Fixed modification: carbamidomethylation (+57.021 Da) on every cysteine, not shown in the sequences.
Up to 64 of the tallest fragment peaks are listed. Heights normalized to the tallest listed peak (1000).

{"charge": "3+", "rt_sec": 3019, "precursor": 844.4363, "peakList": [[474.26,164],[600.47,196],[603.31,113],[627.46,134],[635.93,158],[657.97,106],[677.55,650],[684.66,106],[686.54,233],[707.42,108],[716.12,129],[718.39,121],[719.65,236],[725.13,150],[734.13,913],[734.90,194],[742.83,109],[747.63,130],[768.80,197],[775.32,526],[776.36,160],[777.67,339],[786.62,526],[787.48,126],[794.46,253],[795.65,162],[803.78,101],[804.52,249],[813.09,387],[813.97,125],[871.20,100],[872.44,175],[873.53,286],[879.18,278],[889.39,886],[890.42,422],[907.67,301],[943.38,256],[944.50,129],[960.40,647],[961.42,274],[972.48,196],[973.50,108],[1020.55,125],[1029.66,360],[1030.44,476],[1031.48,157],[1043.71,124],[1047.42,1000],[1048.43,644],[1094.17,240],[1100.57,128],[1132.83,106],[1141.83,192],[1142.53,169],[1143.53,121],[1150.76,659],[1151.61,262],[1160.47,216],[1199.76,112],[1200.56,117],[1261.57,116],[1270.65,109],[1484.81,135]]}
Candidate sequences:
1) KVTSTENIVQVATISANGDEELGR | confident
Mods: none
Molecular formula: C105H179N31O41
Calculated monoisotopic mass: 2530.2875 Da
Intensity explained: 71%
Bonds covered: 15 of 23
Residues whose order the peaks leave open: K1-I8, G23-R24
Interpreted peaks:
- y_4, 474.26
- b_11 2+, 600.47
- y_5, 603.31
- b_12 2+, 635.93
- y_13-H2O 2+, 657.97
- b_13-H2O 2+, 677.55
- b_13 2+, 686.54
- y_14-H2O 2+, 707.42
- y_6, 718.39
- b_14 2+, 742.83
- y_7, 775.32
- y_7 13C, 776.36
- b_15 2+, 786.62
- b_16-H2O 2+, 813.09
- b_8, 873.53
- b_17 2+, 879.18
- y_8, 889.39
- y_8 13C, 890.42
- b_18 2+, 907.67
- y_9-NH3 or y_18 2+, 943.38
- y_9, 960.40
- y_9 13C, 961.42
- b_9, 972.48
- b_9 13C, 973.50
- b_20-H2O 2+, 1020.55
- b_20 2+, 1029.66
- y_10-NH3, 1030.44
- y_10-NH3 13C, 1031.48
- y_10, 1047.42
- y_10 13C, 1048.43
- b_21 2+, 1094.17
- b_10, 1100.57
- y_11-H2O, 1142.53
- b_22 2+, 1150.76
- y_11, 1160.47
- b_11, 1199.76
- y_12, 1261.57
- b_12, 1270.65
- b_14, 1484.81

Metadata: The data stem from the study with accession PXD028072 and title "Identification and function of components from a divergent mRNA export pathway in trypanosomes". Source organism: Trypanosoma cruzi Dm28c. Protein digestion was performed with trypsin. Mass spectrometer used: LTQ Orbitrap XL ETD. The fragment scans are low resolution (about ±0.5 m/z).